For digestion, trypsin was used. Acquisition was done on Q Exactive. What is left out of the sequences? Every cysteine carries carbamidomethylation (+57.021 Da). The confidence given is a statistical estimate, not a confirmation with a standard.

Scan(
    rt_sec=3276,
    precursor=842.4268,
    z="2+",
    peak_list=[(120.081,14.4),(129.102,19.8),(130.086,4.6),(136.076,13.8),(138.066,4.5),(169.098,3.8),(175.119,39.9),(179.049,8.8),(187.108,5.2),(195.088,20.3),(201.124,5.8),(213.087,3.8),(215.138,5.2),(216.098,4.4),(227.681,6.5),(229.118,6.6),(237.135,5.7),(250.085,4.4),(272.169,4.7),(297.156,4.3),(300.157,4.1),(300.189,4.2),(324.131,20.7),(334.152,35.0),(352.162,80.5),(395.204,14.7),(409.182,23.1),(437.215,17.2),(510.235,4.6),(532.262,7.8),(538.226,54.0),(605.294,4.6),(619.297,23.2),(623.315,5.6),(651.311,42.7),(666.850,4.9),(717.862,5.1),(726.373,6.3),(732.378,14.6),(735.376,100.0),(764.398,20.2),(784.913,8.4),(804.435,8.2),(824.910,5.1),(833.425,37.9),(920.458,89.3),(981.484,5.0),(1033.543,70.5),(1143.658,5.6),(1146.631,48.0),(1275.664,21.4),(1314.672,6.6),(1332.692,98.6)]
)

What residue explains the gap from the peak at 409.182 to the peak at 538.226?
Measured gap 129.044 versus residue mass 129.043: a match to glutamate (E).

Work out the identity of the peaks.
mz,ion
136.076,imm(Y)
175.119,y1
187.108,a2
195.088,int HG
201.124,int IS
215.138,int TL
237.135,int VH
300.157,int GEL
324.131,int HGE
334.152,b3-H2O
352.162,b3
395.204,y3
409.182,b4
437.215,int HGEL
510.235,a5
532.262,y4
538.226,b5
619.297,y5
623.315,a6
651.311,b6
666.850,y12++
726.373,y13-H2O++
732.378,y6
735.376,y13++
764.398,b7
784.913,y14++
833.425,y7
920.458,y8
1033.543,y9
1146.631,y10
1275.664,y11
1314.672,y12-H2O
1332.692,y12

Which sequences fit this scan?
DVHGELISTLSHGYR
Confidence: very strong, 99%

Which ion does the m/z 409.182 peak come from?
m/z 409.182, ion b4, the first 4 residues (DVHG), charge 1+.

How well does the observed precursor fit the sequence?
Calculated m/z: 842.4261; error: +0.8 ppm.

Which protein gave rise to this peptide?
ABC transporter, ATP-binding protein (MXAN_1547, Q1DC24), residues 124 to 138.